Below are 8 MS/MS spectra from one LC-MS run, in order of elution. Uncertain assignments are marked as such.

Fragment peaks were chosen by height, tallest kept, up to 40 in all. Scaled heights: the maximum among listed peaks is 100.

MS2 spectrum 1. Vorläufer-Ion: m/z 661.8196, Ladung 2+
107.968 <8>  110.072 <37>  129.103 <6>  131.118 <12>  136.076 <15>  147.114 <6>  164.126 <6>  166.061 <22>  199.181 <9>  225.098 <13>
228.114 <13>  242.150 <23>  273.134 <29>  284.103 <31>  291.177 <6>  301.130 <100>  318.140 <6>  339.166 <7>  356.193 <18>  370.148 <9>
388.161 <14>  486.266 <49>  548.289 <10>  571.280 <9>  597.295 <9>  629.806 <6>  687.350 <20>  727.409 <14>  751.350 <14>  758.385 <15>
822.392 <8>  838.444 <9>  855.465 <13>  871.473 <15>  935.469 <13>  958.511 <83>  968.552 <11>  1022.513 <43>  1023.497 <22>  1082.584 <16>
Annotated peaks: 751.35 y5, 822.39 y6, 935.47 y7, 1022.51 y8, 301.13 b2, 388.16 b3, 687.35 y5-CH4SO, 871.47 y7-CH4SO, 958.51 y8-CH4SO, 571.28 y9-H2O^2+, 370.15 b3-H2O, 273.13 a2, 110.07 H immonium, 136.08 Y immonium
Ranking: {"YHSLAPM[+15.9949]YYR[+6.0201]": "favoured"}

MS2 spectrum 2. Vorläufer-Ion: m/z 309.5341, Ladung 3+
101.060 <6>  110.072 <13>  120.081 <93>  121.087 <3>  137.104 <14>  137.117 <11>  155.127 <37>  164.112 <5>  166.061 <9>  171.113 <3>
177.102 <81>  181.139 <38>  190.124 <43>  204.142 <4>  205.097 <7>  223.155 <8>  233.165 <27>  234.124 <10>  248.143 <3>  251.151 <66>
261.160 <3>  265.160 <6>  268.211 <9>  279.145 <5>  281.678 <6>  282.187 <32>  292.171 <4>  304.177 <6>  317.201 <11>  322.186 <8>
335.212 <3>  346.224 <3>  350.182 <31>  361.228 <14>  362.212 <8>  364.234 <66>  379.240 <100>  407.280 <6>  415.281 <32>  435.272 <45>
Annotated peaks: 181.14 y1, 282.19 y2, 379.24 y3, 190.12 y3^2+, 251.15 b2, 364.23 b3, 435.27 b4, 164.11 y1-NH3, 265.16 y2-NH3, 361.23 y3-H2O, 362.21 y3-NH3, 346.22 b3-H2O, 223.16 a2, 407.28 a4, 322.19 HLA internal, 110.07 H immonium
Ranking: {"LHLAIPTR[+6.0201]": "secure"}
PTMs: a heavy SILAC label on R8 | Share of listed intensity explained: 52% | Protein's organism: Homo sapiens

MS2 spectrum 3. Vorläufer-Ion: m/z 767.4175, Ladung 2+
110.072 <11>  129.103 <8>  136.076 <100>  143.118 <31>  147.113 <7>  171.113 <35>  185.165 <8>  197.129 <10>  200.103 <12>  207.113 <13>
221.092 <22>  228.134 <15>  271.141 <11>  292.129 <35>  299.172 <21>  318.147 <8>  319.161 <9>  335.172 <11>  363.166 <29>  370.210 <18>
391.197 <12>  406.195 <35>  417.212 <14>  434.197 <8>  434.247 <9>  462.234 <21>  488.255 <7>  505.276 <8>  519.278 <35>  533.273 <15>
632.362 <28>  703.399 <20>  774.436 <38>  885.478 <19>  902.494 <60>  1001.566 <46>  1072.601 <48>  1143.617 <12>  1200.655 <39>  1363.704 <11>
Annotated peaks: 147.11 y1, 319.16 y3, 406.20 y4, 519.28 y5, 632.36 y6, 703.40 y7, 774.44 y8, 902.49 y9, 1001.57 y10, 1072.60 y11, 1200.66 y13, 171.11 b2, 391.20 b4, 462.23 b5, 533.27 b6, 129.10 y1-H2O, 143.12 a2, 505.28 a6, 200.10 QA internal, 221.09 YG internal, 228.13 VQ internal, 271.14 QAA internal, 292.13 AYG internal, 299.17 AVQ internal, 363.17 AYGA internal, 370.21 AAVQ internal, 136.08 Y immonium
Ranking: {"VAYGAAVQAAILSGDK": "secure"}
PTMs: none | Share of listed intensity explained: 84% | Protein's organism: Homo sapiens

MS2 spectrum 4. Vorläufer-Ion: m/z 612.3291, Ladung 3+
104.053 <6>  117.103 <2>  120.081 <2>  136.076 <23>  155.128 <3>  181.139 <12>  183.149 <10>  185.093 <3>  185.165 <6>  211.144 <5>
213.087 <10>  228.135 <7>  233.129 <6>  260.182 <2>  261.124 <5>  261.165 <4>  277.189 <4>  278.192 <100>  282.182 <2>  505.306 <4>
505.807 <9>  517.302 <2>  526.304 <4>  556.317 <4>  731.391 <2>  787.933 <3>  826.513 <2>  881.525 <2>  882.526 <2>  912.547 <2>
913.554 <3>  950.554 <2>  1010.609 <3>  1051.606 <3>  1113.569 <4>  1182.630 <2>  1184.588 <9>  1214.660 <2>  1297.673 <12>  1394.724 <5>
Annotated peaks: 181.14 y1, 278.19 y2, 731.39 y12^2+, 787.93 y13^2+, 261.12 b2, 950.55 b8, 1214.66 b10, 260.18 y2-H2O, 261.17 y2-NH3, 526.30 b5-H2O, 233.13 a2, 183.15 PL-CO internal, 185.09 PD-CO internal, 211.14 PL internal, 213.09 PD internal, 282.18 PLA internal, 104.05 M immonium, 120.08 F immonium, 136.08 Y immonium
Ranking: {"YPLAVR[+6.0201]PFYTMPDPR[+6.0201]": "favoured"}

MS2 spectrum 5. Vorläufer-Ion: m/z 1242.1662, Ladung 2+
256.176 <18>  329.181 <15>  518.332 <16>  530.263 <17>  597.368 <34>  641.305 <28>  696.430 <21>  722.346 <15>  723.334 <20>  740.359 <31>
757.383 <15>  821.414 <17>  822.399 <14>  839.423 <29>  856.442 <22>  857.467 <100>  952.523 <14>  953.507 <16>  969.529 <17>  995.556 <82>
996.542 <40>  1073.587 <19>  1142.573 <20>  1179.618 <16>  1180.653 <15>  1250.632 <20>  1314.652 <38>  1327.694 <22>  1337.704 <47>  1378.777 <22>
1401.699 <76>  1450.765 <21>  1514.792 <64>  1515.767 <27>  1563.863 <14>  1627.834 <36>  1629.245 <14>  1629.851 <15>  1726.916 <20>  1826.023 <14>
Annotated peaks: 256.18 y2, 597.37 y5, 696.43 y6, 995.56 y9, 1142.57 y10, 1314.65 y12, 1401.70 y13, 1514.79 y14, 1726.92 y16, 1826.02 y17, 530.26 b5, 757.38 b7, 856.44 b8, 969.53 b9, 1337.70 y13-CH4SO, 1563.86 y15-CH4SO, 740.36 b7-NH3, 839.42 b8-NH3, 952.52 b9-NH3, 329.18 TQV internal
Ranking: {"LNSNTQVVLLSATM[+15.9949]PSDVLEVTK[+8.0142]": "secure"}
PTMs: oxidation on M14 and a heavy SILAC label on K23 | Share of listed intensity explained: 55% | Protein's organism: Homo sapiens

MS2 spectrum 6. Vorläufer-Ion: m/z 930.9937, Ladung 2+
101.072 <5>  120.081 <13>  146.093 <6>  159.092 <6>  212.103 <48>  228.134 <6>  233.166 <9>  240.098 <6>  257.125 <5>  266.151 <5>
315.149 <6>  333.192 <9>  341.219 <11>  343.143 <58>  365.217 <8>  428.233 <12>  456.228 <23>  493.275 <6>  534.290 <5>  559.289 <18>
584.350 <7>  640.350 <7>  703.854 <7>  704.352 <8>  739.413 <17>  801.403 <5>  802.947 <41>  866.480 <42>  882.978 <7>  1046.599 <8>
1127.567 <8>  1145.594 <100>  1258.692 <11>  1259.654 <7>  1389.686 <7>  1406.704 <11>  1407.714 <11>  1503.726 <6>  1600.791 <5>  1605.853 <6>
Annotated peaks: 584.35 y5, 1145.59 y10, 1258.69 y11, 1600.79 y14, 1127.57 y10-H2O, 233.17 a2, 343.14 PNM internal, 456.23 PNML internal, 101.07 Q immonium, 120.08 F immonium
Ranking: {"LFPNMLPSTFETQSLK[+8.0142]": "uncertain"}

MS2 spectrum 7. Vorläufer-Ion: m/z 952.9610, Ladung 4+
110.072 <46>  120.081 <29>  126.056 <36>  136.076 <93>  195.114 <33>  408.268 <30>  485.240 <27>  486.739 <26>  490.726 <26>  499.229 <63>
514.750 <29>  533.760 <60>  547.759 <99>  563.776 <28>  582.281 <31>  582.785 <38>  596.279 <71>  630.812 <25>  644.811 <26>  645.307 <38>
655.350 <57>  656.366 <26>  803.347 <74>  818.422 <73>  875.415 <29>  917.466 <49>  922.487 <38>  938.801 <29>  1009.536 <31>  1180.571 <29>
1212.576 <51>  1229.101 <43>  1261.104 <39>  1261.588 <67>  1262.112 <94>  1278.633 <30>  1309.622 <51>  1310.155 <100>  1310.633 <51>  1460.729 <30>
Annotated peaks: 485.24 y4, 655.35 y6, 818.42 y7, 917.47 y8, 1460.73 y13, 1212.58 y22^2+, 1261.10 y23^2+, 1309.62 y24^2+, 803.35 b7, 499.23 b9^2+, 547.76 b10^2+, 596.28 b11^2+, 644.81 b12^2+, 1229.10 y23-CH4SO^2+, 490.73 b9-NH3^2+, 110.07 H immonium, 136.08 Y immonium, 645.31 b12^2+ isotope
Ranking: {"YGPQYGHPPPPPPPPEYGPHADSPVLM[+15.9949]VYGLDQSK[+8.0142]": "probable"}
PTMs: oxidation on M27 and a heavy SILAC label on K35 | Share of listed intensity explained: 52% | Protein's organism: Homo sapiens

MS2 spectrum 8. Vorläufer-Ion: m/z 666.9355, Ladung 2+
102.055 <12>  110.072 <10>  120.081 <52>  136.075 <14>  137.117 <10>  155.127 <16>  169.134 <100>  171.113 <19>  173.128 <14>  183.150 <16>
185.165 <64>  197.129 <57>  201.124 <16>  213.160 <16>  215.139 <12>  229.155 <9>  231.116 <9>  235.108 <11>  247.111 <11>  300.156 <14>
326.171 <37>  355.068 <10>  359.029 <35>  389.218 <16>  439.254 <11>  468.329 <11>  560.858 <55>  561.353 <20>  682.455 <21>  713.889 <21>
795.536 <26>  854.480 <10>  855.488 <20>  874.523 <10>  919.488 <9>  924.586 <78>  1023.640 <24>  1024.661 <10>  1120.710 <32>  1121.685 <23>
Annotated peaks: 155.13 y1, 468.33 y4, 682.46 y6, 795.54 y7, 924.59 y8, 1120.71 y10, 560.86 y10^2+, 213.16 b2, 137.12 y1-H2O, 185.17 a2, 326.17 PVE internal, 439.25 PVEI internal, 102.06 E immonium
Ranking: {"IVPVEITISLLK[+8.0142]": "secure"}
PTMs: a heavy SILAC label on K12 | Share of listed intensity explained: 41% | Protein's organism: Homo sapiens

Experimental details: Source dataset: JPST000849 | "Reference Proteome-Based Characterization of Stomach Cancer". Species of origin: Homo sapiens. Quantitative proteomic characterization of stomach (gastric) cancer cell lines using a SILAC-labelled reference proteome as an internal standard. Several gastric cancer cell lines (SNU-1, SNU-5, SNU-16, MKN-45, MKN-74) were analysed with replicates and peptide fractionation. Conditions of this sample: strain: SNU-1; material: cells; health: stomach cancer; fraction: fraction 7. Digestion enzyme: trypsin. Fragmentation was carried out by HCD, with Q Exactive as the instrument.